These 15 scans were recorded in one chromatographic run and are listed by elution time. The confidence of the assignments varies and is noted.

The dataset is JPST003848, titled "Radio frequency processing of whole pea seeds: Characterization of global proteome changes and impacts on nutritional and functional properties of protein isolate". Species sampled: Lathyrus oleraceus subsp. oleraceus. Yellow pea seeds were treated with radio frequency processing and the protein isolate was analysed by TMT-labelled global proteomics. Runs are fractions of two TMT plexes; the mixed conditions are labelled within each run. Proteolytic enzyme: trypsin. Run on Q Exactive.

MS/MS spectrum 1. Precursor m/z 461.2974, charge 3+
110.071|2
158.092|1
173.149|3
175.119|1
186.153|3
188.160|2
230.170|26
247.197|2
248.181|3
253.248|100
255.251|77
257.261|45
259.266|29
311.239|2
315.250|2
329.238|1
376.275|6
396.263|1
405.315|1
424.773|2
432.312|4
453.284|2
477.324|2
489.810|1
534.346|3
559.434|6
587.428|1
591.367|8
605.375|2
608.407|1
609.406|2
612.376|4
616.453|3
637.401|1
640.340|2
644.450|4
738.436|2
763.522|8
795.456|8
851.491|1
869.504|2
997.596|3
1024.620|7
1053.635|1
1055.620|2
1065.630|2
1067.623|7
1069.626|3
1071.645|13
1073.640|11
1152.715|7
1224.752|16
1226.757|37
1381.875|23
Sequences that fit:
#1 (tmt)-K(tmt)FGGGTK(tmt), moderate
#2 (tmt)-K(tmt)GFGGTK(tmt), very weak
Neutral mass: 1380.870 Da
Explained peaks (first sequence):
m/z 230.170: tag ion
m/z 376.275: y1
m/z 396.263: b3++
m/z 424.773: b4++
m/z 453.284: b5++
m/z 477.324: y2
m/z 534.346: y3
m/z 559.434: a1
m/z 587.428: b1
m/z 591.367: y4
m/z 763.522: a3
m/z 795.456: y6
m/z 1381.875: p

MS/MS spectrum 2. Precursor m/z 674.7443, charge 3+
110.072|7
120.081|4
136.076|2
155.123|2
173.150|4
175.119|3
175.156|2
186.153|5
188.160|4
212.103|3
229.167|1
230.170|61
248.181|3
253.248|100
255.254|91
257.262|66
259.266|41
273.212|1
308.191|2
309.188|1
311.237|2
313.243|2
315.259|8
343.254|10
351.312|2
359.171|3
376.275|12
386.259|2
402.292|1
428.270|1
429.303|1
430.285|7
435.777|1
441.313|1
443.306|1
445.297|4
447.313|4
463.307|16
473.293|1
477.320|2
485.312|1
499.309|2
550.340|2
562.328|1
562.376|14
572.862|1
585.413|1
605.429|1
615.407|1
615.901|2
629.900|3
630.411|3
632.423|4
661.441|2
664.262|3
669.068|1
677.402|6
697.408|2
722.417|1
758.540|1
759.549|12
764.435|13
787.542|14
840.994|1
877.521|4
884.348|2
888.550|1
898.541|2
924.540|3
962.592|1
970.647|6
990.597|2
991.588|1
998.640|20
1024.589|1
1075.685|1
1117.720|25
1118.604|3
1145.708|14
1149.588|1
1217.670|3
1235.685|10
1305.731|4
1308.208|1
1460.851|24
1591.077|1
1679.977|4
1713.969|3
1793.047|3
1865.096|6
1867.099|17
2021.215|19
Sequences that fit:
#1 (tmt)-ISK(tmt)PNFLSDVSK(tmt), very strong
Modifications: a TMT 6/10/11-plex tag on the N-terminus, a TMT 6/10/11-plex tag on K3 and a TMT 6/10/11-plex tag on K12
Bond coverage: 10 of 11
Neutral mass: 2021.211 Da
Explained peaks:
m/z 120.081: immonium F
m/z 230.170: tag ion
m/z 315.259: a1
m/z 343.254: b1
m/z 359.171: PNF internal
m/z 376.275: y1
m/z 402.292: a2
m/z 430.285: b2
m/z 445.297: y2-H2O
m/z 463.307: y2
m/z 562.376: y3
m/z 629.900: b7++
m/z 669.068: p-NH3+++
m/z 677.402: y4
m/z 722.417: b9-NH3++
m/z 759.549: a3
m/z 764.435: y5
m/z 787.542: b3
m/z 877.521: y6
m/z 970.647: a5
m/z 998.640: b5
m/z 1024.589: y7
m/z 1117.720: a6
m/z 1145.708: b6
m/z 1217.670: y9-H2O
m/z 1235.685: y9
m/z 1460.851: b9
m/z 1679.977: y11

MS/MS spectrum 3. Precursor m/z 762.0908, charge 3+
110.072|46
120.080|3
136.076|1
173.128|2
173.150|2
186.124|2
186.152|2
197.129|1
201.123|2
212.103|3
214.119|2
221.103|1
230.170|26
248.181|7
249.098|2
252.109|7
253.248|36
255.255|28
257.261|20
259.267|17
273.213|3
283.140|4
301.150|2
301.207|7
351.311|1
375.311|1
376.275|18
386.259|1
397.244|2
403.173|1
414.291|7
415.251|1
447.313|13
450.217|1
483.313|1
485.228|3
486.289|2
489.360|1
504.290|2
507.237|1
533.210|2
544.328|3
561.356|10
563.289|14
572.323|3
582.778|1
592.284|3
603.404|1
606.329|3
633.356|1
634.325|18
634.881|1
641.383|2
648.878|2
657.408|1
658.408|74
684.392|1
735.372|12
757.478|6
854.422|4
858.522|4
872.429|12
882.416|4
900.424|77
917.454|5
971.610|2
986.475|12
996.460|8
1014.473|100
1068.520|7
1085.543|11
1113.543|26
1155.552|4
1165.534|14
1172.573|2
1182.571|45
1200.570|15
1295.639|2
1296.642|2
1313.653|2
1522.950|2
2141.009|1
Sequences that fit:
#1 [+229.1629]-ALC[+45.9877]AEHNVSLLTVPNAK[+229.1629], strong
Neutral mass: 2283.251 Da
Explained peaks:
m/z 110.072: immonium H
m/z 173.128: SL-CO internal
m/z 186.124: NV-CO internal
m/z 197.129: VP internal
m/z 201.123: SL internal
m/z 212.103: PN internal
m/z 214.119: NV internal
m/z 230.170: tag ion
m/z 252.109: HN internal
m/z 273.213: a1
m/z 283.140: PNA internal
m/z 301.150: NVS internal
m/z 301.207: b1
m/z 376.275: y1
m/z 414.291: b2
m/z 447.313: y2
m/z 544.328: y3-NH3
m/z 561.356: y3
m/z 563.289: b3
m/z 606.329: a4
m/z 634.325: b4
m/z 641.383: y4-NH3
m/z 658.408: y4
m/z 757.478: y5
m/z 858.522: y6
m/z 872.429: a6
m/z 882.416: b6-H2O
m/z 900.424: b6
m/z 971.610: y7
m/z 986.475: a7
m/z 996.460: b7-H2O
m/z 1014.473: b7
m/z 1085.543: a8
m/z 1113.543: b8
m/z 1172.573: a9
m/z 1200.570: b9
m/z 1295.639: b10-H2O
m/z 1296.642: b10-H2O M+1
m/z 1313.653: b10

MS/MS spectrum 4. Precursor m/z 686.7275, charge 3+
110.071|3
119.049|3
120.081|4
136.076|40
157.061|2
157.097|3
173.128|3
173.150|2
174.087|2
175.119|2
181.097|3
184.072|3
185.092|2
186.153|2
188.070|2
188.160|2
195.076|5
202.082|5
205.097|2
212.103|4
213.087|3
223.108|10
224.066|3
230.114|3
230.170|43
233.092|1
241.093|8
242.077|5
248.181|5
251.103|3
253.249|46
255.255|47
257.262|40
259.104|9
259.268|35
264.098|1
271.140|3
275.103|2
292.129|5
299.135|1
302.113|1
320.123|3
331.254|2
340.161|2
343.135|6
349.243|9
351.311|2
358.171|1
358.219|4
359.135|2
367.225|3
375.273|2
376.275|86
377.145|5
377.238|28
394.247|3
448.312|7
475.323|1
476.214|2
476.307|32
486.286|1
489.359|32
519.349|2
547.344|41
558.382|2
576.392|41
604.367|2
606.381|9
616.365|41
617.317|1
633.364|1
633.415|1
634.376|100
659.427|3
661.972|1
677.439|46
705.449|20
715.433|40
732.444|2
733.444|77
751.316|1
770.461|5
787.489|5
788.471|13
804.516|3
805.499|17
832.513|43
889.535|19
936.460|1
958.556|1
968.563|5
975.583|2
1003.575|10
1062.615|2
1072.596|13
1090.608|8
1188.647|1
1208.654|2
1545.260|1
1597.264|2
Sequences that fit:
#1 (tmt)-FVASVVGNSYQTSIK(tmt), very strong
Modifications: a TMT 6/10/11-plex tag on the N-terminus and a TMT 6/10/11-plex tag on K15
Bond coverage: 14 of 14
Neutral mass: 2057.161 Da
Explained peaks:
m/z 120.081: immonium F
m/z 136.076: immonium Y
m/z 157.097: VG internal
m/z 174.087: NS-CO internal
m/z 184.072: NS-H2O internal
m/z 202.082: NS internal
m/z 212.103: QT-H2O internal
m/z 223.108: SY-CO internal
m/z 230.114: QT internal
m/z 230.170: tag ion
m/z 233.092: SY-H2O internal
m/z 241.093: GNS-H2O internal
m/z 251.103: SY internal
m/z 259.104: GNS internal
m/z 271.140: VGN internal
m/z 292.129: YQ internal
m/z 349.243: a1
m/z 358.171: VGNS internal
m/z 376.275: y1
m/z 377.238: b1
m/z 394.247: y5-H2O++
m/z 448.312: a2
m/z 476.307: b2
m/z 489.359: y2
m/z 519.349: a3
m/z 547.344: b3
m/z 558.382: y3-H2O
m/z 576.392: y3
m/z 606.381: a4
m/z 616.365: b4-H2O
m/z 634.376: b4
m/z 659.427: y4-H2O
m/z 677.439: y4
m/z 705.449: a5
m/z 715.433: b5-H2O
m/z 733.444: b5
m/z 787.489: y5-H2O
m/z 788.471: y5-NH3
m/z 804.516: a6
m/z 805.499: y5
m/z 832.513: b6
m/z 889.535: b7
m/z 968.563: y6
m/z 975.583: a8
m/z 1003.575: b8
m/z 1062.615: a9
m/z 1072.596: b9-H2O
m/z 1090.608: b9
m/z 1208.654: y9-H2O

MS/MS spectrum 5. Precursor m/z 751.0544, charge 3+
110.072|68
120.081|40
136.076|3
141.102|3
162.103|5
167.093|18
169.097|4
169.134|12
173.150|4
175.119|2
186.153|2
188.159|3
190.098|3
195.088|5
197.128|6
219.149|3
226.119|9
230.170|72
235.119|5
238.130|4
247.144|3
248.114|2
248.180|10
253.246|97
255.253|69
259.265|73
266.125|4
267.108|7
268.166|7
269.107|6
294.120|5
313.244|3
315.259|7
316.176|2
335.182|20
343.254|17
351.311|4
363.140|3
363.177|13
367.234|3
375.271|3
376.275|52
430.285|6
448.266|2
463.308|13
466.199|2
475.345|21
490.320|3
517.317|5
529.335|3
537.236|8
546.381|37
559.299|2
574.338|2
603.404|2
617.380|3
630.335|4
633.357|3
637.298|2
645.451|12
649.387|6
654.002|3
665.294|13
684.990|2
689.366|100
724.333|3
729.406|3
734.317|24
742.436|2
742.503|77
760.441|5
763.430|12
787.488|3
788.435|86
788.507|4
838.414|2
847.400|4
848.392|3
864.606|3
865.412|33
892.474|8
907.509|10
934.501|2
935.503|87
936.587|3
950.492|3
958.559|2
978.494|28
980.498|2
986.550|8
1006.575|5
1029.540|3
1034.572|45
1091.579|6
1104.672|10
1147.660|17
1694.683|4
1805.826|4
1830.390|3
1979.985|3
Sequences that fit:
#1 [+229.1629]-C[+45.9877]SAQSLLIMHENWSK[+229.1629], strong
Neutral mass: 2250.141 Da
Explained peaks:
m/z 110.072: immonium H
m/z 230.170: tag ion
m/z 376.275: y1
m/z 463.308: y2
m/z 466.199: b2
m/z 537.236: b3
m/z 637.298: a4
m/z 649.387: y3
m/z 665.294: b4
m/z 734.317: b5-H2O
m/z 763.430: y4
m/z 847.400: b6-H2O
m/z 848.392: b6-NH3
m/z 865.412: b6
m/z 892.474: y5
m/z 978.494: b7
m/z 1029.540: y6
m/z 1091.579: b8
Further peaks fit a co-eluting peptide: (tmt)-LSSGDVFVIPAGHPVAVK(tmt) (3+), giving b2 430.285, y2 475.345, b3 517.317, y3 546.381, b4 574.338, y4 645.451, b5 689.366, y5 742.503, b6 788.435, b7 935.503, y7 936.587, b8 1034.572, y9 1104.672, b9 1147.660

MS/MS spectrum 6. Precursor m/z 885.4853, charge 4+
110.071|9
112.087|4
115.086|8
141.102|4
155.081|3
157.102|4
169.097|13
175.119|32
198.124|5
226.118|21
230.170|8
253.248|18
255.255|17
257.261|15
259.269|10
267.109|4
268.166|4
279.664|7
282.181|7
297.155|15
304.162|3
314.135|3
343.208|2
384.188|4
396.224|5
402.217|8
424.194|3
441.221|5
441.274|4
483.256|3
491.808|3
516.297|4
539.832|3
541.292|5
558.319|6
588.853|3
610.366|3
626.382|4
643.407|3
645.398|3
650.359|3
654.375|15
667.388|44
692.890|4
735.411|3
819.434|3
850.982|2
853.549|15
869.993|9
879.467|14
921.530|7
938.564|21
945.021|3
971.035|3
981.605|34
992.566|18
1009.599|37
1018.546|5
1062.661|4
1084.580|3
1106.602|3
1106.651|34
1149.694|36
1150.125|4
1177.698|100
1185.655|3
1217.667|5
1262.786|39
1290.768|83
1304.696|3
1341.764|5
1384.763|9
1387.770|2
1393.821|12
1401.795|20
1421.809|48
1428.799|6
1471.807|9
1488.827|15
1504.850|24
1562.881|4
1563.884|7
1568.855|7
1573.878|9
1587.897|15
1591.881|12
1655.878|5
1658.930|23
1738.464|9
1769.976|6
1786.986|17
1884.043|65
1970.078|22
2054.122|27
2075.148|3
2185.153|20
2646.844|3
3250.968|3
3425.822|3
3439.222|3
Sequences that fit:
#1 (tmt)-GDRLPLGAPALMM(ox)SPQAVSPGLVRPDLLHER, moderate
#2 (tmt)-GDRLPLGAPALM(ox)MSPQAVSPGLVRPDLLHER, very weak
Neutral mass: 3537.912 Da
Explained peaks (first sequence):
m/z 110.071: immonium H
m/z 112.087: immonium R-NH3
m/z 141.102: AP-CO internal
m/z 155.081: PG internal
m/z 169.097: AP internal
m/z 175.119: y1
m/z 198.124: PQ-CO internal
m/z 226.118: PQ internal
m/z 230.170: tag ion
m/z 267.109: HE internal
m/z 268.166: PLG internal
m/z 279.664: b3++
m/z 282.181: PAL internal
m/z 297.155: PQA internal
m/z 304.162: y2
m/z 384.188: SPQA internal
m/z 396.224: PQAV internal
m/z 402.217: b2
m/z 424.194: y3-NH3
m/z 441.221: y3
m/z 441.274: b6++
m/z 483.256: PQAVS internal
m/z 541.292: b3-NH3
m/z 558.319: b3
m/z 650.359: y5-NH3
m/z 654.375: b4-NH3
m/z 667.388: y5
m/z 692.890: y12-NH3++
m/z 819.434: b14-H2O++
m/z 879.467: y7
m/z 921.530: b7-NH3
m/z 938.564: b7
m/z 981.605: a8
m/z 992.566: b8-NH3
m/z 1009.599: b8
m/z 1018.546: y8-NH3
m/z 1106.651: b9
m/z 1149.694: a10
m/z 1177.698: b10
m/z 1290.768: b11
m/z 1384.763: y12-NH3
m/z 1393.821: a12
m/z 1401.795: y12
m/z 1421.809: b12
m/z 1471.807: y13-NH3
m/z 1488.827: y13
m/z 1504.850: b13-CH4SO
m/z 1568.855: b13
m/z 1587.897: y14
m/z 1591.881: b14-CH4SO
m/z 1655.878: b14
m/z 1658.930: y15
m/z 1769.976: y16-NH3
m/z 1786.986: y16
m/z 1884.043: y17
m/z 2054.122: y19-CH4SO
m/z 2185.153: y20-CH4SO

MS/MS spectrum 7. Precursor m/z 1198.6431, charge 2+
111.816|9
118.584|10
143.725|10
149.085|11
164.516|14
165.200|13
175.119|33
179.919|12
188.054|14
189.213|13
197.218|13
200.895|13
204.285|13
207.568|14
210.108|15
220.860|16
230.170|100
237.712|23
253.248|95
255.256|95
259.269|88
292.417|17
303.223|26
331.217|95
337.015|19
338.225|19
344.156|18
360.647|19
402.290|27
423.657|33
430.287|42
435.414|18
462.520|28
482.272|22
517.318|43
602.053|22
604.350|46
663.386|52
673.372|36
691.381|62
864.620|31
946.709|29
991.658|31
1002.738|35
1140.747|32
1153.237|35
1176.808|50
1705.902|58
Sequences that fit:
#1 (tmt)-TVSSSPIASGQAFNIGNYVVR, strong
Modifications: a TMT 6/10/11-plex tag on the N-terminus
Bond coverage: 6 of 20
Neutral mass: 2395.272 Da
Explained peaks:
m/z 175.119: y1
m/z 230.170: tag ion
m/z 303.223: a1
m/z 331.217: b1
m/z 344.156: ASGQ internal
m/z 402.290: a2
m/z 430.287: b2
m/z 517.318: b3
m/z 604.350: b4
m/z 663.386: a5
m/z 673.372: b5-H2O
m/z 691.381: b5
m/z 1705.902: y16

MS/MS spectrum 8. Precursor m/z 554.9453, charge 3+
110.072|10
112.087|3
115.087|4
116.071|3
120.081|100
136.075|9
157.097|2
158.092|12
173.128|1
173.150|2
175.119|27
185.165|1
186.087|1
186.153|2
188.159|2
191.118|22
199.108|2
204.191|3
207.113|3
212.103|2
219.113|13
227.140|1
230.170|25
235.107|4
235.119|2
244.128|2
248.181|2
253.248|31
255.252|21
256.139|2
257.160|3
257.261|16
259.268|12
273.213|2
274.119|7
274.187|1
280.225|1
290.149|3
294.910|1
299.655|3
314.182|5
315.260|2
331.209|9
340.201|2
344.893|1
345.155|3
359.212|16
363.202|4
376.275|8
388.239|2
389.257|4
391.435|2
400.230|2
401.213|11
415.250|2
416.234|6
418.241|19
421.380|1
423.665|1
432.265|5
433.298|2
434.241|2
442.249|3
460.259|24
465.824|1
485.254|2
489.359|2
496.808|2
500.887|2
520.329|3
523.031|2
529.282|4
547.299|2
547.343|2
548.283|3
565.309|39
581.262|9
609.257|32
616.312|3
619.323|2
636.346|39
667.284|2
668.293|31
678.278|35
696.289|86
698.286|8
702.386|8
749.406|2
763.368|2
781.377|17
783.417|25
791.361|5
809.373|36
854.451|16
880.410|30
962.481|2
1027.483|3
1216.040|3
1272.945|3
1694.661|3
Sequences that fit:
#1 [+229.1629]-ETC[+45.9877]SIAFAFSGVR, strong
Neutral mass: 1661.814 Da
Explained peaks:
m/z 112.087: immonium R-NH3
m/z 120.081: immonium F
m/z 157.097: GV internal
m/z 158.092: y1-NH3
m/z 175.119: y1
m/z 191.118: AF-CO internal
m/z 207.113: FS-CO internal
m/z 219.113: AF internal
m/z 230.170: tag ion
m/z 235.107: FS internal
m/z 244.128: SGV internal
m/z 257.160: y2-NH3
m/z 274.187: y2
m/z 290.149: AFA internal
m/z 314.182: y3-NH3
m/z 331.209: y3
m/z 359.212: b1
m/z 400.230: y4-H2O
m/z 401.213: y4-NH3
m/z 418.241: y4
m/z 432.265: a2
m/z 442.249: b2-H2O
m/z 460.259: b2
m/z 547.299: y5-H2O
m/z 548.283: y5-NH3
m/z 565.309: y5
m/z 581.262: a3
m/z 609.257: b3
m/z 619.323: y6-NH3
m/z 636.346: y6
m/z 668.293: a4
m/z 678.278: b4-H2O
m/z 696.289: b4
m/z 781.377: a5
m/z 783.417: y7
m/z 791.361: b5-H2O
m/z 809.373: b5
m/z 854.451: y8
m/z 880.410: b6
m/z 1027.483: b7

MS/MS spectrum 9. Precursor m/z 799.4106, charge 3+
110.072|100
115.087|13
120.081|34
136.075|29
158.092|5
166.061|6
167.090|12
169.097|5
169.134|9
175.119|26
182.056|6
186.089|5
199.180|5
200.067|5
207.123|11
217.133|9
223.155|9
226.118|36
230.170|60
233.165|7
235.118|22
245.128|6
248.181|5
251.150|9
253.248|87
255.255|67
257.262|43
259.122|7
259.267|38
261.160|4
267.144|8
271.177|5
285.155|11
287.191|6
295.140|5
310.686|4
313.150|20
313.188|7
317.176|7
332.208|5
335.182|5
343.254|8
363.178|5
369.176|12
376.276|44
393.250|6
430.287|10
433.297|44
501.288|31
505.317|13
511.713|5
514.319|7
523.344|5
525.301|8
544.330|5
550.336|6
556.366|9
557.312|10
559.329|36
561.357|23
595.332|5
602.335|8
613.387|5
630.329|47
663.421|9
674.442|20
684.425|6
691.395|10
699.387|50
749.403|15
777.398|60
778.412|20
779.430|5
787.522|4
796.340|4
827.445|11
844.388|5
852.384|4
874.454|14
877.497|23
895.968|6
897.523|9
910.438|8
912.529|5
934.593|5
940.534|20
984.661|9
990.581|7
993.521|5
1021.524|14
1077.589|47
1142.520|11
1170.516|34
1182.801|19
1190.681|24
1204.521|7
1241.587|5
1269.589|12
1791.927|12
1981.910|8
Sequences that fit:
#1 [+229.1629]-GVDEFPFC[+45.9877]VHLVSWEK[+229.1629], strong
Neutral mass: 2395.210 Da
Explained peaks:
m/z 110.072: immonium H
m/z 120.081: immonium F
m/z 230.170: tag ion
m/z 287.191: b1
m/z 376.276: y1
m/z 501.288: b3
m/z 505.317: y2
m/z 602.335: a4
m/z 630.329: b4
m/z 691.395: y3
m/z 749.403: a5
m/z 777.398: b5
m/z 874.454: b6
m/z 877.497: y5
m/z 990.581: y6
m/z 993.521: a7
m/z 1021.524: b7
m/z 1142.520: a8
m/z 1170.516: b8
m/z 1241.587: a9
m/z 1269.589: b9

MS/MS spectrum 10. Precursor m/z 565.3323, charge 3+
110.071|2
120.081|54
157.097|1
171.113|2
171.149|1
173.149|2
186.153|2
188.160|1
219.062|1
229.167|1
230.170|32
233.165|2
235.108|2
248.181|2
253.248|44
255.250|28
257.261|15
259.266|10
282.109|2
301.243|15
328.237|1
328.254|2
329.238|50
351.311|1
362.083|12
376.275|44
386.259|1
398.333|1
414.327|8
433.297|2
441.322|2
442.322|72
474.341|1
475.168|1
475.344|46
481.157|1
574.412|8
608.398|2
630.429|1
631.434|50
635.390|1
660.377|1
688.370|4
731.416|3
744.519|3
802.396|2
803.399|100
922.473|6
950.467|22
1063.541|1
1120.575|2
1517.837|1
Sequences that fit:
#1 [+229.1629]-VIPC[+45.9877]DFIGVVK[+229.1629], strong
Neutral mass: 1692.975 Da
Explained peaks:
m/z 120.081: immonium F
m/z 157.097: GV internal
m/z 171.113: IG internal
m/z 230.170: tag ion
m/z 301.243: a1
m/z 329.238: b1
m/z 362.083: PC[+45.9877]D internal
m/z 376.275: y1
m/z 414.327: a2
m/z 442.322: b2
m/z 475.168: IPC[+45.9877]D internal
m/z 475.344: y2
m/z 574.412: y3
m/z 631.434: y4
m/z 660.377: a4
m/z 688.370: b4
m/z 744.519: y5
m/z 803.399: b5
m/z 922.473: a6
m/z 950.467: b6
m/z 1120.575: b8

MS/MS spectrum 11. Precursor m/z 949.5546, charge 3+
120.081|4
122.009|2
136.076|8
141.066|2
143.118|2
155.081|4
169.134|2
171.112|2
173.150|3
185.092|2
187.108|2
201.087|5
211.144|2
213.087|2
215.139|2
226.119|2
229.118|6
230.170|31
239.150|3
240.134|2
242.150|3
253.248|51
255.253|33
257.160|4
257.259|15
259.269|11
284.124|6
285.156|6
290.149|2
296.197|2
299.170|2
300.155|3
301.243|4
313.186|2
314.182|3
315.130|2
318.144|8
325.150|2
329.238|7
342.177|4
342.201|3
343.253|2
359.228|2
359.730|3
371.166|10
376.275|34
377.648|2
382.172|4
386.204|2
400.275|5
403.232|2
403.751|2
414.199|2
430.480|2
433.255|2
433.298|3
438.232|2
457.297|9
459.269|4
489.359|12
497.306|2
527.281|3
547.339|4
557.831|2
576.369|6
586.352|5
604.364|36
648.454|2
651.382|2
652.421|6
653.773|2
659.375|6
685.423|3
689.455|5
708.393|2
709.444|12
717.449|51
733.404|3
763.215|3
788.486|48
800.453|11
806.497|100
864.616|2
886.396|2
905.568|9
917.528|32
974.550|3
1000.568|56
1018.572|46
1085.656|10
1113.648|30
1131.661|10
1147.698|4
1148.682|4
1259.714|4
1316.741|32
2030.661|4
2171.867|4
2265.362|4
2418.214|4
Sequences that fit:
#1 (tmt)-VAGFIAETIQGVGGAVELVPGYLK(tmt), very strong
Modifications: a TMT 6/10/11-plex tag on the N-terminus and a TMT 6/10/11-plex tag on K24
Bond coverage: 18 of 23
Neutral mass: 2845.642 Da
Explained peaks:
m/z 120.081: immonium F
m/z 136.076: immonium Y
m/z 143.118: AV-CO internal
m/z 155.081: PG internal
m/z 171.112: AV internal
m/z 201.087: AE internal
m/z 215.139: TI internal
m/z 229.118: VE internal
m/z 230.170: tag ion
m/z 242.150: IQ internal
m/z 285.156: QGV internal
m/z 299.170: IQG internal
m/z 300.155: AVE internal
m/z 301.243: a1
m/z 318.144: PGY internal
m/z 329.238: b1
m/z 342.177: QGVG internal
m/z 342.201: VEL internal
m/z 376.275: y1
m/z 400.275: b2
m/z 403.751: y5++
m/z 457.297: b3
m/z 489.359: y2
m/z 576.369: a4
m/z 586.352: b4-H2O
m/z 604.364: b4
m/z 652.421: y3
m/z 689.455: a5
m/z 709.444: y4
m/z 717.449: b5
m/z 788.486: b6
m/z 806.497: y5
m/z 905.568: y6
m/z 917.528: b7
m/z 1000.568: b8-H2O
m/z 1018.572: b8
m/z 1113.648: b9-H2O
m/z 1131.661: b9
m/z 1147.698: y8
m/z 1259.714: b10
m/z 1316.741: b11

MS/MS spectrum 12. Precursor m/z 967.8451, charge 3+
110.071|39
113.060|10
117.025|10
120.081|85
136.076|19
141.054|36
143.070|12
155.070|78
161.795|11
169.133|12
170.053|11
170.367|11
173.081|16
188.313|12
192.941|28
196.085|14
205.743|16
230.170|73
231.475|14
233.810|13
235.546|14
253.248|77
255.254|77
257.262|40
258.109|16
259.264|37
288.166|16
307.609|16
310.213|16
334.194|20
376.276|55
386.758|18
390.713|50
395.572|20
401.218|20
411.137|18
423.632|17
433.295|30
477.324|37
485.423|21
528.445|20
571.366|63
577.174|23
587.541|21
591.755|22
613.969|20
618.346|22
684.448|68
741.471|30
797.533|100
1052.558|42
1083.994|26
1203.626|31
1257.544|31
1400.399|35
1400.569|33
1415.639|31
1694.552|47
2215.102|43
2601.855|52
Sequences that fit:
#1 [+229.1629]-LLDLLQEC[+45.9877]FSEGLITTNQMTK[+229.1629], strong
Neutral mass: 2900.513 Da
Explained peaks:
m/z 120.081: immonium F
m/z 230.170: tag ion
m/z 376.276: y1
m/z 477.324: y2
m/z 571.366: b3
m/z 684.448: b4
m/z 797.533: b5
m/z 1052.558: y7
m/z 1203.626: b8

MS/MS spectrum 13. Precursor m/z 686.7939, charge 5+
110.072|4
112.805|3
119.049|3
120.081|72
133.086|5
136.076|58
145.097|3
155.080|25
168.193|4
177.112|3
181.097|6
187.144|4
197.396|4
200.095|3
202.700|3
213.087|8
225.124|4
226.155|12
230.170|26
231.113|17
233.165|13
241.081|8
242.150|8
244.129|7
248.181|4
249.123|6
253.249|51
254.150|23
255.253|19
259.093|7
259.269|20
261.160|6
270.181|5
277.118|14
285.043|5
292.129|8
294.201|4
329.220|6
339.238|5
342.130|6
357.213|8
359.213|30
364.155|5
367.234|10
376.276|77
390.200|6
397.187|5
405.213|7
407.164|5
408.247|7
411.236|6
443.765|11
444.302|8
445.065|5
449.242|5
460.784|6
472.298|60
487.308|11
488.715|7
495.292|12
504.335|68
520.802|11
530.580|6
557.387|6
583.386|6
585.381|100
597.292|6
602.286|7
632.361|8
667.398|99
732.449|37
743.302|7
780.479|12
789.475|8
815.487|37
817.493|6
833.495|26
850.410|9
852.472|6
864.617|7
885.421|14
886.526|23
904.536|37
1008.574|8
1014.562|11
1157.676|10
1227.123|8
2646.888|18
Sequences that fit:
#1 (tmt)-ELLFTAPGVLQYLSGVILFEETLYQK(tmt), strong
Modifications: a TMT 6/10/11-plex tag on the N-terminus and a TMT 6/10/11-plex tag on K26
Bond coverage: 11 of 25
Neutral mass: 3428.933 Da
Explained peaks:
m/z 120.081: immonium F
m/z 136.076: immonium Y
m/z 155.080: PG internal
m/z 230.170: tag ion
m/z 231.113: FT-H2O internal
m/z 233.165: LF-CO internal
m/z 241.081: EE-H2O internal
m/z 242.150: LQ internal
m/z 244.129: SGV internal
m/z 249.123: FT internal
m/z 254.150: PGV internal
m/z 259.093: EE internal
m/z 261.160: LF internal
m/z 270.181: GVL internal
m/z 277.118: FE internal
m/z 292.129: QY internal
m/z 357.213: LSGV internal
m/z 359.213: b1
m/z 367.234: PGVL internal
m/z 376.276: y1
m/z 390.200: LFE internal
m/z 405.213: LQY internal
m/z 444.302: a2
m/z 472.298: b2
m/z 487.308: y2-NH3
m/z 495.292: PGVLQ internal
m/z 504.335: y2
m/z 557.387: a3
m/z 585.381: b3
m/z 667.398: y3
m/z 732.449: b4
m/z 780.479: y4
m/z 815.487: b5-H2O
m/z 833.495: b5
m/z 886.526: b6-H2O
m/z 904.536: b6
m/z 1157.676: b9

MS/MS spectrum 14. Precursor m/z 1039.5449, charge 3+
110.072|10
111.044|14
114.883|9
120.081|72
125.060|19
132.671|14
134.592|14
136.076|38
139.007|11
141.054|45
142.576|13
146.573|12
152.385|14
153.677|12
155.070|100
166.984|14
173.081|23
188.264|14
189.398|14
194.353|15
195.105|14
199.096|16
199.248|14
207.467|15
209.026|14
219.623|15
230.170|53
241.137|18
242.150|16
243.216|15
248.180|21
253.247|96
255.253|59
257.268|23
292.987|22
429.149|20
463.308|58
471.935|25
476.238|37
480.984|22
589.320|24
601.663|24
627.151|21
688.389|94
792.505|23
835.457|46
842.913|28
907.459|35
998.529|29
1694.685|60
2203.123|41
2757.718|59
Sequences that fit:
#1 (tmt)-MDLVFYTLQLGFFDMDFDLISK(tmt), strong
Modifications: a TMT 6/10/11-plex tag on the N-terminus and a TMT 6/10/11-plex tag on K22
Bond coverage: 6 of 21
Neutral mass: 3115.613 Da
Explained peaks:
m/z 120.081: immonium F
m/z 136.076: immonium Y
m/z 230.170: tag ion
m/z 463.308: y2
m/z 476.238: b2
m/z 589.320: b3
m/z 688.389: b4
m/z 835.457: b5
m/z 998.529: b6

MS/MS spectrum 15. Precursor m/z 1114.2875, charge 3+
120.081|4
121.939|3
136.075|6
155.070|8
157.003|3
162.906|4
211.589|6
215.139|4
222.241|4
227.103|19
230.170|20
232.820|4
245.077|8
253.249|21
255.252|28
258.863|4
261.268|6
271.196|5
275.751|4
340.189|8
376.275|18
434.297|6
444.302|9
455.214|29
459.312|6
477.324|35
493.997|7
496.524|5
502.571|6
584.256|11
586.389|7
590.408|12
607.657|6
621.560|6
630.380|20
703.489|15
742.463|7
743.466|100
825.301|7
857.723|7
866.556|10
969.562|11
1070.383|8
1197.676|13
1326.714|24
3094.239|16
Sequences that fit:
#1 (tmt)-LTWLPELDELVSLTLMEFDYLITK(tmt), strong
Modifications: a TMT 6/10/11-plex tag on the N-terminus and a TMT 6/10/11-plex tag on K24
Bond coverage: 11 of 23
Neutral mass: 3339.841 Da
Explained peaks:
m/z 120.081: immonium F
m/z 136.075: immonium Y
m/z 215.139: LT internal
m/z 227.103: PE internal
m/z 230.170: tag ion
m/z 245.077: DE internal
m/z 340.189: LPE internal
m/z 376.275: y1
m/z 444.302: b2
m/z 455.214: PELD internal
m/z 459.312: y2-H2O
m/z 477.324: y2
m/z 584.256: PELDE internal
m/z 590.408: y3
m/z 630.380: b3
m/z 703.489: y4
m/z 743.466: b4
m/z 866.556: y5
m/z 969.562: b6
m/z 1197.676: b8
m/z 1326.714: b9